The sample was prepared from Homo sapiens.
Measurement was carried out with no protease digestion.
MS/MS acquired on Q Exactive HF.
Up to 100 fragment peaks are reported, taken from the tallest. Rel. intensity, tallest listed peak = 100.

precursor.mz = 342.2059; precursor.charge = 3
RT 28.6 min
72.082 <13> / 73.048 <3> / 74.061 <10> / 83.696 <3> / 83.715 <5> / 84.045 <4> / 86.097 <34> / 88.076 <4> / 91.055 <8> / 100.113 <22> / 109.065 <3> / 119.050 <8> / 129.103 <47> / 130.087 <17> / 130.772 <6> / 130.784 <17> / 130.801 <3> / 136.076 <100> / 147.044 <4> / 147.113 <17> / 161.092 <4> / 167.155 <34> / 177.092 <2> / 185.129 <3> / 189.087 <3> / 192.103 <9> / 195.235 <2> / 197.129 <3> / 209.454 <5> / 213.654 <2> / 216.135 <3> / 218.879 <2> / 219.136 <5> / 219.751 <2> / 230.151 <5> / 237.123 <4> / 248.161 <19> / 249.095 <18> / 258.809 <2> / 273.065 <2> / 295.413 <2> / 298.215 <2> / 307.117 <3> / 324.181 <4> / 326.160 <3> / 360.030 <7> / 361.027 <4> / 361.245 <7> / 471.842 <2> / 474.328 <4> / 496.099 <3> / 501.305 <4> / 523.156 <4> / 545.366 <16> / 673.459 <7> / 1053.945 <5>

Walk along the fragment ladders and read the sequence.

Precursor m/z = 342.2059, charge = 3+, neutral mass = 1023.596 Da.

With water plus a proton (19.018) as the starting point, the y ladder from the C-terminus reads:
y1 147.113: +128.095 = K
y2 248.161: +101.048 = T
y3 361.245: +113.084 = L/I
y4 474.328: +113.083 = L/I
y5 545.366: +71.038 = A
y6 673.459: +128.093 = K
How far from the last y ion to MH+? 351.14 = residues not identified by this step

Putting the steps together: [351.14 Da]KALLTK. This is not a full sequence. L is written for L/I.

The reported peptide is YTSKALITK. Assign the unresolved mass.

The gap of 351.14 is YTS, calculated 351.143.
Calculated mass 1023.596 Da; observed 1023.596 Da.

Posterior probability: 99%
Peak assignments: 74.061 y1^2; 86.097 L/I immonium; 129.103 y1-H2O; 130.087 y1-NH3; 136.076 Y immonium; 147.113 y1; 161.092 int. TS-CO; 185.129 int. AL; 189.087 int. TS; 216.135 int. SK; 230.151 y2-H2O; 237.123 a2; 248.161 y2; 298.215 int. ALI; 361.245 y3; 474.328 y4; 545.366 y5; 673.459 y6